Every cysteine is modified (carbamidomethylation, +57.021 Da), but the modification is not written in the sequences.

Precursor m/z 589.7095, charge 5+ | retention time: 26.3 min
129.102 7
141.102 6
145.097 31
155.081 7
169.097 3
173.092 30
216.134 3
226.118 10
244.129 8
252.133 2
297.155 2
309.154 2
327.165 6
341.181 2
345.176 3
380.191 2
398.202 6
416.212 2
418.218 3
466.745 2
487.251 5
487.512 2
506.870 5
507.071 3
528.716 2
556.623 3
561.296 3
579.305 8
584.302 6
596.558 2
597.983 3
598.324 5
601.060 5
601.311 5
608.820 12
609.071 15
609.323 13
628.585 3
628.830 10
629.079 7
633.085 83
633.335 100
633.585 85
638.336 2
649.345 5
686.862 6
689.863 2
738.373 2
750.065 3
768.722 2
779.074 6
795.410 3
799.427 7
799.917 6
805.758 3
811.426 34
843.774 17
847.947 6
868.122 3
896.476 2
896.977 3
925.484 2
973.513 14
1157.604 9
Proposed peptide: TAATAPPSSSKPGPPPQSKPNSSFRPPQK
Estimated confidence: very likely
Mods: none | Calculated mass: 2943.5203 Da | Mass error: -3.1 ppm | Share of listed intensity explained: 38% | Cleavages seen: 13 of 28 | Protein: Serine/threonine-protein kinase PAK 6 (PAK6, Q9NQU5) | Residues: 268-296 | Organism: Homo sapiens | Measured neutral mass: 2943.511 Da | Residues whose order the peaks leave open: T1-A2, S9-K11, P12-G13, P16-Q17, S18-K19, P20-K29
Fragment annotation: 129.102 y1-H2O, 145.097 a2, 155.081 b2-H2O, 173.092 b2, 216.134 a3, 226.118 b3-H2O, 244.129 b3, 252.133 int PGP, 327.165 b4-H2O, 341.181 int ATAP, 345.176 b4, 398.202 b5-H2O, 416.212 b5, 487.251 int PSSSK, 579.305 y10²⁺, 584.302 int PPSSSK, 597.983 y16³⁺, 649.345 y18³⁺, 686.862 y12²⁺, 750.065 y21³⁺, 779.074 y22³⁺, 799.427 y14²⁺, 811.426 y23³⁺, 843.774 y24³⁺, 847.947 y15²⁺, 896.476 y16²⁺, 896.977 y16²⁺ iso1, 973.513 y18²⁺, 1157.604 y10

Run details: Sample source (organism): Homo sapiens. Peptide fragmentation: HCD.